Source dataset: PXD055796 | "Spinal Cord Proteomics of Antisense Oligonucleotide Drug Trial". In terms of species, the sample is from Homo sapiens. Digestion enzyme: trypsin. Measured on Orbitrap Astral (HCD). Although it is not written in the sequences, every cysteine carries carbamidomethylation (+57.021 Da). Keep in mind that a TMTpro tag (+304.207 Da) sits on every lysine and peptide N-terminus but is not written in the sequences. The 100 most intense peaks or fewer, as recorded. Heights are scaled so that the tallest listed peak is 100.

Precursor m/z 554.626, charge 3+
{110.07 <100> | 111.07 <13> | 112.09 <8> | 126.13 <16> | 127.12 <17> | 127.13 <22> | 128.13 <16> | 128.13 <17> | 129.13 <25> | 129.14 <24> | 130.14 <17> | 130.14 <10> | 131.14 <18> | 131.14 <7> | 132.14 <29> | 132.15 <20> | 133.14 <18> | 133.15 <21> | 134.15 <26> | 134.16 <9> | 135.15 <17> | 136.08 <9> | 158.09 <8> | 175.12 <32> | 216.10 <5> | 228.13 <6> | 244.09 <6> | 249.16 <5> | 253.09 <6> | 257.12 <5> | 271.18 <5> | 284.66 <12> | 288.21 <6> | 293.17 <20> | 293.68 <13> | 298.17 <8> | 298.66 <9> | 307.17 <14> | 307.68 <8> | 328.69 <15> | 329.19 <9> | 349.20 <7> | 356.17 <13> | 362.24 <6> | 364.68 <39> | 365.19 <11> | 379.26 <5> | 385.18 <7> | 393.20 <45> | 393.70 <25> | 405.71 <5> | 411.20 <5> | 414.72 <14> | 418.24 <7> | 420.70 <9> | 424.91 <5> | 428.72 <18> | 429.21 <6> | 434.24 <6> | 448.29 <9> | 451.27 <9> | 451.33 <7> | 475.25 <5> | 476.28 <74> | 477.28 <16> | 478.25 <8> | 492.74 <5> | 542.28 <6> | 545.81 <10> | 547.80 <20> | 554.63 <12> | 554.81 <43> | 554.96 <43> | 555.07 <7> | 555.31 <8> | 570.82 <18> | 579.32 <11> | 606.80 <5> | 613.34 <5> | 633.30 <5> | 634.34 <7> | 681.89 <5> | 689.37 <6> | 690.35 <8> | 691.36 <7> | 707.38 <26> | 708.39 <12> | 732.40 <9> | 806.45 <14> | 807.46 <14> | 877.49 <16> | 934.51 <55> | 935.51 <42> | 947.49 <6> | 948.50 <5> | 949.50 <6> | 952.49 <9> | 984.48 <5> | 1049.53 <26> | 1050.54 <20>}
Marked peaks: y1 +R at 175.12, y2 +I at 288.21, y3 +Y at 451.27, y4 +Q at 579.32, y5 +Q at 707.38, y6 +V at 806.45, y7 +A at 877.49, y8 +G at 934.51, y9 +D at 1049.53, b1 +G at 362.24, b2 +N at 476.28, b3 +H at 613.34, b3++ at 307.17, b4++ +D at 364.68, b5++ +G at 393.20, b6++ +A at 428.72, b7++ +V at 478.25, b8++ +Q at 542.28, y1-NH3 at 158.09, y2-NH3 at 271.18, y3-NH3 at 434.24, y5-NH3 at 690.35, b3-H2O++ at 298.17, b3-NH3++ at 298.66, b4-NH3++ at 356.17, a2 at 448.29, precursor+++ at 554.63, int(VQ) at 228.13, int(DGA) at 244.09, int(HD) at 253.09, int(QQ) at 257.12, immonium H at 110.07, immonium R-NH3 at 112.09, immonium Y at 136.08, tag reporter at 126.13, tag reporter at 127.12, tag reporter at 127.13, tag reporter at 128.13, tag reporter at 128.13, tag reporter at 129.13, tag reporter at 129.14, tag reporter at 130.14, tag reporter at 130.14, tag reporter at 131.14, tag reporter at 131.14, tag reporter at 132.14, tag reporter at 132.15, tag reporter at 133.14, tag reporter at 133.15, tag reporter at 134.15, tag reporter at 134.16, tag reporter at 135.15, immonium H iso1 at 111.07, b3++ iso1 at 307.68, b4++ iso1 at 365.19, b5++ iso1 at 393.70, b6++ iso1 at 429.21, b2 iso1 at 477.28, y5-NH3 iso1 at 691.36, y5 iso1 at 708.39, y6 iso1 at 807.46, y8 iso1 at 935.51, y9 iso1 at 1050.54
Ranking:
1. GNHDGAVQQYIR 0.99
Molecular formula: C65[13C]7H113N21[15N]2O22
Theoretical neutral mass: 1660.8606 Da
Intensity explained: 75%
Organism: Homo sapiens
Precursor neutral mass: 1660.856 Da
Order not shown by the fragments: none